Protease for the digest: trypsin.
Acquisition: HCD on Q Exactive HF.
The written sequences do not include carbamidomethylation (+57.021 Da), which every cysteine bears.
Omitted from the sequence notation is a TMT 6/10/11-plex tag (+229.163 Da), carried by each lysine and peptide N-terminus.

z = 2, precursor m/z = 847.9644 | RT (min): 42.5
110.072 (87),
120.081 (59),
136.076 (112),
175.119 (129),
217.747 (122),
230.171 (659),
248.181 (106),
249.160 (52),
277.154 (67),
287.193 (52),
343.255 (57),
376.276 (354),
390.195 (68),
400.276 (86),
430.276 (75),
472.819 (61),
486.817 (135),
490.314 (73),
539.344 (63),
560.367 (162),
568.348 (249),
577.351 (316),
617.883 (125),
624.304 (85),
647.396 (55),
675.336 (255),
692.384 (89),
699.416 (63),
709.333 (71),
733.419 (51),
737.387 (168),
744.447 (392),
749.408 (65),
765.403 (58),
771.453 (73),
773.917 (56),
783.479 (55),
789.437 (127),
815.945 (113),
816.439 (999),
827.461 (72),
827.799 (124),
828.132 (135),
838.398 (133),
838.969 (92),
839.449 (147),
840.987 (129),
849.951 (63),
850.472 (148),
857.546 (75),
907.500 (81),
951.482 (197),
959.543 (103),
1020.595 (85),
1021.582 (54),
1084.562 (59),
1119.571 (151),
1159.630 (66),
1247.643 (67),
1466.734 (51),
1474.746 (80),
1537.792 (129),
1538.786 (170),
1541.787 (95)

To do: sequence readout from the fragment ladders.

Charge 2+ and m/z 847.9644 put the neutral mass of the precursor at 1693.914 Da.

The y ions, taken from the C-terminus, build up from water plus a proton (19.018):
y1 376.276: +357.258 = K(+229.16)
y3 560.367: +184.091 = possibly P + S (order not shown)
y4 647.396: +87.029 = S
y5 744.447: +97.051 = P
y7 1020.595: +276.148 = possibly L/I + Y (order not shown)
Going from the last y ion to the whole peptide (MH+): 674.33 = an unread stretch

b ions in order from the N-terminus, measured from a proton (1.007):
b1 287.193: +286.186 = G with the terminal +229.16
b2 400.276: +113.083 = L/I
b4 675.336: +275.060 = possibly C(+57.02) + D (order not shown)
b5 838.398: +163.062 = Y
b6 951.482: +113.084 = L/I

Combined: GL<275.060>YLPS<184.091>K. These steps give only the mass of each gap. Each L may be isoleucine.

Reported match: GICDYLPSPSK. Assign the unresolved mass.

C[Carbamidomethyl]D weighs 275.058, for the gap of 275.060.
PS weighs 184.085, for the gap of 184.091.
The peptide's calculated mass is 1693.911 Da.

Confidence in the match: 99%
Interpreted peaks: 376.276 (y1), 560.367 (y3), 647.396 (y4), 744.447 (y5), 1020.595 (y7), 287.193 (b1), 400.276 (b2), 675.336 (b4), 838.398 (b5), 951.482 (b6), 839.449 (prec-NH3(2+)), 136.076 (immonium Y), 230.171 (whole tag)